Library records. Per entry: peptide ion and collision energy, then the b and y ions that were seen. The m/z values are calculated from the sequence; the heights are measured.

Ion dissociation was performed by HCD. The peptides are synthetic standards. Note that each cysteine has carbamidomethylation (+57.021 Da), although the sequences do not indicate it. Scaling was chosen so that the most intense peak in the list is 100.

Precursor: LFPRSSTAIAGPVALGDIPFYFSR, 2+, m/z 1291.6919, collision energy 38
[175.119,19] = y1
[261.160,5] = b2
[262.151,5] = y2
[409.219,8] = y3
[514.314,7] = b4
[572.283,6] = y4
[719.351,3] = y5
[789.425,3] = b7
[816.404,31] = y6
[860.462,4] = b8
[929.488,100] = y7
[973.547,9] = b9
[1044.584,11] = b10
[1101.605,14] = b11
[1161.616,7] = y22 2+
[1214.620,5] = y10
[1285.658,8] = y11
[1481.779,8] = y13
[1538.800,15] = y14
[1609.837,14] = y15
[1653.896,54] = b17
[1722.921,6] = y16
[1766.980,4] = b18

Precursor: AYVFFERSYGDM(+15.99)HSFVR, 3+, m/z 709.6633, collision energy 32
[175.119,22] = y1
[235.108,100] = b2
[274.187,3] = y2
[323.177,6] = y5 2+
[334.176,23] = b3
[396.695,8] = y6 2+
[421.256,8] = y3
[481.245,2] = b4
[482.719,2] = y8 2+
[508.288,23] = y4
[628.313,3] = b5
[645.347,14] = y5
[685.817,7] = y11 2+
[741.822,2] = b12 2+
[750.338,9] = y12 2+
[792.382,39] = y6
[810.351,2] = b13 2+
[823.873,36] = y13 2+
[897.407,78] = y14 2+
[913.457,2] = b7
[946.941,45] = y15 2+
[964.431,3] = y8
[1000.489,2] = b8
[1028.473,3] = y16 2+
[1214.526,2] = y10
[1335.600,6] = b11
[1482.636,1] = b12

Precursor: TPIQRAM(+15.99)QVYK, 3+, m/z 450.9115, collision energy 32
[147.113,53] = y1
[199.108,17] = b2
[310.176,44] = y2
[312.192,3] = b3
[334.198,1] = b6 2+
[407.716,5] = b7 2+
[409.245,6] = y3
[456.242,6] = y7 2+
[471.745,9] = b8 2+
[520.271,86] = y8 2+
[521.279,12] = b9 2+
[537.303,4] = y4
[576.813,100] = y9 2+
[602.811,7] = b10 2+
[625.340,38] = y10 2+
[755.376,3] = y6
[814.424,3] = b7
[911.477,2] = y7
[1041.551,2] = b9

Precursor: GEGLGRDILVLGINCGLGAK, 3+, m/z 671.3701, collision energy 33
[147.113,11] = y1
[187.071,7] = b2
[218.150,3] = y2
[244.093,4] = b3
[275.171,15] = y3
[360.179,3] = y7 2+
[388.255,7] = y4
[399.709,5] = b8 2+
[445.277,15] = y5
[456.251,6] = b9 2+
[501.774,5] = y10 2+
[605.308,21] = y6
[685.326,9] = b7
[719.350,48] = y7
[798.410,23] = b8
[828.467,5] = y16 2+
[832.435,17] = y8
[889.456,100] = y9
[911.495,66] = b9
[913.519,6] = y18 2+
[1002.540,34] = y10
[1010.563,55] = b10
[1101.609,9] = y11
[1123.647,7] = b11
[1180.668,16] = b12